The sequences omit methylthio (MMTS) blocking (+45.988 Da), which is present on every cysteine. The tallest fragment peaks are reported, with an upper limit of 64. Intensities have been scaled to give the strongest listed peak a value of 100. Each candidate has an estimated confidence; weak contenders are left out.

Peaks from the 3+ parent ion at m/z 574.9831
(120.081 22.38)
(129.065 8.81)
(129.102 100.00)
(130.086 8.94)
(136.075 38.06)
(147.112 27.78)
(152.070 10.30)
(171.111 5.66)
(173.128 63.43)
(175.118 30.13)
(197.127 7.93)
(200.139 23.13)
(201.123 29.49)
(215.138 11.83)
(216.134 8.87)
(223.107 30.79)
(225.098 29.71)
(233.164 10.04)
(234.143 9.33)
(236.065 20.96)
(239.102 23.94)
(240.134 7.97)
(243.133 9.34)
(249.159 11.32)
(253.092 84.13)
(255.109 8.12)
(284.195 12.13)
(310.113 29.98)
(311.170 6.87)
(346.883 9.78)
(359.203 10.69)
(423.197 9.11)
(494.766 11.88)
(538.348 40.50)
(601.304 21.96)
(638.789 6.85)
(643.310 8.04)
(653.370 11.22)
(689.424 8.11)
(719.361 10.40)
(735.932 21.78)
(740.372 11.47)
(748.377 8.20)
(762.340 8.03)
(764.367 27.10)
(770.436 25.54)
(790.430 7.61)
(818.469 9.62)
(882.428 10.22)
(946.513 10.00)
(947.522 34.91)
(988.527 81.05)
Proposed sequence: DHGLLAKPTHDHIIR
ID confidence: high, 99%
Chemical formula: C76H123N25O21
Calculated mass: 1721.9325 Da
Share of listed intensity explained: 35%
Bond coverage: 8 of 14
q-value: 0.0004
From protein: Ornithine aminotransferase (CAR2, P07991)
Taxon: Saccharomyces cerevisiae
Measured neutral mass: 1721.927 Da
Residues whose order the peaks leave open: D1-H2, L5-K7, P8-T9, H12-I14
Fragment ions:
(120.081 22.38) "?"
(129.065 8.81) "?"
(129.102 100.00) "?"
(130.086 8.94) "?"
(136.075 38.06) "?"
(147.112 27.78) "?"
(152.070 10.30) "?"
(171.111 5.66) "?"
(173.128 63.43) "?"
(175.118 30.13) "y1+"
(197.127 7.93) "?"
(200.139 23.13) "?"
(201.123 29.49) "?"
(215.138 11.83) "?"
(216.134 8.87) "?"
(223.107 30.79) "?"
(225.098 29.71) "a2+"
(233.164 10.04) "?"
(234.143 9.33) "?"
(236.065 20.96) "?"
(239.102 23.94) "?"
(240.134 7.97) "?"
(243.133 9.34) "?"
(249.159 11.32) "?"
(253.092 84.13) "b2+"
(255.109 8.12) "?"
(284.195 12.13) "internal GLL"
(310.113 29.98) "b3+"
(311.170 6.87) "?"
(346.883 9.78) "?"
(359.203 10.69) "b7-H2O++"
(423.197 9.11) "b4+"
(494.766 11.88) "y8++"
(538.348 40.50) "y4+"
(601.304 21.96) "?"
(638.789 6.85) "?"
(643.310 8.04) "?"
(653.370 11.22) "y5+"
(689.424 8.11) "?"
(719.361 10.40) "?"
(735.932 21.78) "y13++"
(740.372 11.47) "?"
(748.377 8.20) "?"
(762.340 8.03) "?"
(764.367 27.10) "?"
(770.436 25.54) "?"
(790.430 7.61) "y6+"
(818.469 9.62) "?"
(882.428 10.22) "?"
(946.513 10.00) "?"
(947.522 34.91) "?"
(988.527 81.05) "y8+"

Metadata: The sample derives from Saccharomyces cerevisiae. Conditions of this sample: material: whole cell lysate, affinity pulldown eluate; medium: YPD; time: mid-exponential phase. Digestion enzyme: trypsin. Note that the instrument was Q Exactive.